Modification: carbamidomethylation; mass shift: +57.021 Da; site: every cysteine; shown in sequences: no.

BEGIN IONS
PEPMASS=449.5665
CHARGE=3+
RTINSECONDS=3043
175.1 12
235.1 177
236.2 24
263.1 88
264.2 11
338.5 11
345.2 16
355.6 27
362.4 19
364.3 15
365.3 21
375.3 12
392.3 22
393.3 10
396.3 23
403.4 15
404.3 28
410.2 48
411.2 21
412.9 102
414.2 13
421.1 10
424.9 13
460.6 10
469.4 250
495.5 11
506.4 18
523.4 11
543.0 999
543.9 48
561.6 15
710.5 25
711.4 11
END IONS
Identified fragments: 710.5 -> y6, 355.6 -> y6++, 412.9 -> y7++ +N, 469.4 -> y8++ +I, 543.0 -> y9++ +F, 263.1 -> b2 +DF, 410.2 -> b3 +F, 392.3 -> b3-H2O, 235.1 -> a2, 711.4 -> y6 13C
Potential peptides: {"DFFINPTSHIR": "99%"}
Chemical formula: C62H91N17O17
Error: -0.2 ppm
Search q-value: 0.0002

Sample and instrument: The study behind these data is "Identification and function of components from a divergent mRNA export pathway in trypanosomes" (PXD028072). This sample is of Trypanosoma cruzi Dm28c origin. The sample: strain: Dm28c; genotype: wild type. Proteolysis: trypsin. Run on LTQ Orbitrap XL ETD. Expect fragment mass errors of up to 0.5 m/z.